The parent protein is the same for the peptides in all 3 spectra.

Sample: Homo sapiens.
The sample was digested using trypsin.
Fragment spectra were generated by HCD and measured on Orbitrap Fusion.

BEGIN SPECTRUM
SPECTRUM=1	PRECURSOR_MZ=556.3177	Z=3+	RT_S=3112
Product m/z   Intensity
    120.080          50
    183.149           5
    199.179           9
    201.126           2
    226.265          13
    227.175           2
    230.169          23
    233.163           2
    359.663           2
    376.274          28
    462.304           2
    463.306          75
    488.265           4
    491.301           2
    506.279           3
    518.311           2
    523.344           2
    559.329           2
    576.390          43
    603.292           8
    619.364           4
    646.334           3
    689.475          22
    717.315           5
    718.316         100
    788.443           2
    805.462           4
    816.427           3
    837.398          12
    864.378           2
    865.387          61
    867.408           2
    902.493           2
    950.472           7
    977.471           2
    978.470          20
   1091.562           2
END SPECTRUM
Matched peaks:
- 376.274: y1
- 463.306: y2
- 576.390: y3
- 689.475: y4
- 488.265: b3
- 603.292: b4
- 718.316: b5
- 865.387: b6
- 978.470: b7
- 1091.562: b8
- 950.472: a7
- 199.179: int. IL-CO
- 227.175: int. IL
- 120.080: immonium F
- 230.169: cleaved tag
Best hit: (tmt)-GNSDDFILISK(tmt)
Estimated probability: 99%

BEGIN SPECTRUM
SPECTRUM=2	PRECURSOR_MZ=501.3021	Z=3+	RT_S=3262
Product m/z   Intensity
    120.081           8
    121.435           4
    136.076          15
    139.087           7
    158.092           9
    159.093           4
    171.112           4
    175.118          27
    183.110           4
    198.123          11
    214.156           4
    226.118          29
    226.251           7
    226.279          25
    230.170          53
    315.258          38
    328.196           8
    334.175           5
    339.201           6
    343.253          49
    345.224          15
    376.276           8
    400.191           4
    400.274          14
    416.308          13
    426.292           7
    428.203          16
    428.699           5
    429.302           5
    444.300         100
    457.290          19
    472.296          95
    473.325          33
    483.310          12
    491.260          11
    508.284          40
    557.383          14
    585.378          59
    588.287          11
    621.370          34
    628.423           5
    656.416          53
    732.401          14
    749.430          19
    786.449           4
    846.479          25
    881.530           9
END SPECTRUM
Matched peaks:
- 175.118: y1
- 345.224: y3
- 508.284: y4
- 621.370: y5
- 749.430: y6
- 846.479: y7
- 343.253: b1
- 472.296: b2
- 585.378: b3
- 656.416: b4
- 881.530: b6
- 158.092: y1-NH3
- 328.196: y3-NH3
- 491.260: y4-NH3
- 732.401: y6-NH3
- 315.258: a1
- 444.300: a2
- 557.383: a3
- 628.423: a4
- 171.112: int. GL
- 198.123: int. PQ-CO
- 226.118: int. PQ
- 334.175: int. IYG
- 339.201: int. PQI
- 136.076: immonium Y
- 230.170: cleaved tag
Best hit: (tmt)-LEIAPQIYGLR
Estimated probability: 99%

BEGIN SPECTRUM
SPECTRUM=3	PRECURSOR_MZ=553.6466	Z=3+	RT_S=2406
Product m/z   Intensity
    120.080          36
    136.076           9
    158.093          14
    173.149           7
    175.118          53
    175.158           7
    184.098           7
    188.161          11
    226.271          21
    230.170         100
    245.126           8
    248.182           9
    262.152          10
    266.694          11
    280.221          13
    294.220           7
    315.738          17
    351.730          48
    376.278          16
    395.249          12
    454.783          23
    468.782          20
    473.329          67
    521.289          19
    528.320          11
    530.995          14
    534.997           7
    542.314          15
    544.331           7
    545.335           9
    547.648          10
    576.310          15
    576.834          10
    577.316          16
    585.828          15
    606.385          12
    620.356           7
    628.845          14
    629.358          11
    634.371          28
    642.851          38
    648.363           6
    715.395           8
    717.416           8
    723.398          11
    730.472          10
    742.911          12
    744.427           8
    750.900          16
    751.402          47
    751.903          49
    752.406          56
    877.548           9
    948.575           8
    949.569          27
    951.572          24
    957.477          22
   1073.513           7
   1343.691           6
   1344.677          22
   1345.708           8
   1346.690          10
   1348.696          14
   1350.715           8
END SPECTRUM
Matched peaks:
- 175.118: y1
- 262.152: y2
- 576.310: y5
- 957.477: y8
- 294.220: b1++
- 351.730: b2++
- 395.249: b3++
- 468.782: b4++
- 542.314: b5++
- 585.828: b6++
- 642.851: b7++
- 742.911: b9++
- 158.093: y1-NH3
- 245.126: y2-NH3
- 576.834: b6-H2O++
- 577.316: b6-NH3++
- 547.648: p-H2O+++
- 120.080: immonium F
- 230.170: cleaved tag
Best hit: (tmt)-K(tmt)DSFFSNISR
Estimated probability: 99%

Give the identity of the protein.
TBC1 domain family member 5 (TBC1D5, Q92609).

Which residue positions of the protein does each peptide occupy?
LEIAPQIYGLR (323-333), KDSFFSNISR (562-571), GNSDDFILISK (710-720).

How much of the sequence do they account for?
4% of the protein: 32 of 795 residues.